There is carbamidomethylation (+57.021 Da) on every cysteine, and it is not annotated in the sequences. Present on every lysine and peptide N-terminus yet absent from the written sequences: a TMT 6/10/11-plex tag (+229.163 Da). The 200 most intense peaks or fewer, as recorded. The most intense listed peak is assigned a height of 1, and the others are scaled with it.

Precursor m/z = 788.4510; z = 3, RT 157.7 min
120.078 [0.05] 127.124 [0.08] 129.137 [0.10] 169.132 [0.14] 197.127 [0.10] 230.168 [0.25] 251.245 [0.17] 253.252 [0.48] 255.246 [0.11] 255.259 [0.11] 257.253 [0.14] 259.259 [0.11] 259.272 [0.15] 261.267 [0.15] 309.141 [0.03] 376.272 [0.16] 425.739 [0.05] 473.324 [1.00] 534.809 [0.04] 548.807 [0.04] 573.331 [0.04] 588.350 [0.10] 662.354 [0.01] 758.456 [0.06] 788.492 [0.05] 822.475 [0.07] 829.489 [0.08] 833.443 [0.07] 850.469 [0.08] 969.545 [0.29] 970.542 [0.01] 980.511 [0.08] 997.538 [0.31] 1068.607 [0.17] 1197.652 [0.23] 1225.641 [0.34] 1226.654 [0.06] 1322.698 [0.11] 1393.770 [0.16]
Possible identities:
- RFGPYFVEPVIAGLDPK: very strong, 99%
Mods: only the fixed ones
Elemental formula: C108[13C]8H177N23[15N]2O27
Calculated monoisotopic mass: 2362.3455 Da
Explained intensity: 67%
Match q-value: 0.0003
From protein: Proteasome subunit beta (MGAL_10B071160, A0A8B6BEW3)
Location: 99-115
Observed mass: 2362.331 Da
Peak annotations: imm F at 120.078 | tag reporter at 127.124 | tag reporter at 129.137 | int(PV-CO) at 169.132 | int(PV) at 197.127 | tag ion at 230.168 | y1 at 376.272 | b5^2 at 425.739 | y2 at 473.324 | b7^2 at 548.807 | b3-NH3 at 573.331 | y3 at 588.350 | y5 at 758.456 | a5 at 822.475 | y6 at 829.489 | b5-NH3 at 833.443 | b5 at 850.469 | a6 at 969.545 | a6 M+1 at 970.542 | b6-NH3 at 980.511 | b6 at 997.538 | a8 at 1197.652 | b8 at 1225.641 | b8 M+1 at 1226.654 | b9 at 1322.698

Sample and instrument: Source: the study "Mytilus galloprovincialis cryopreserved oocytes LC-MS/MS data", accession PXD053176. The sample comes from Mytilus galloprovincialis. Sample details: material: oocytes; multiplexed conditions: seawater control, DMSO 1.5 M, ethylene glycol 1.5 M, each cryoprotectant with flash freezing or monitored slow freezing; fraction: 7. Protease used: trypsin. Instrument of acquisition: LTQ Orbitrap Elite.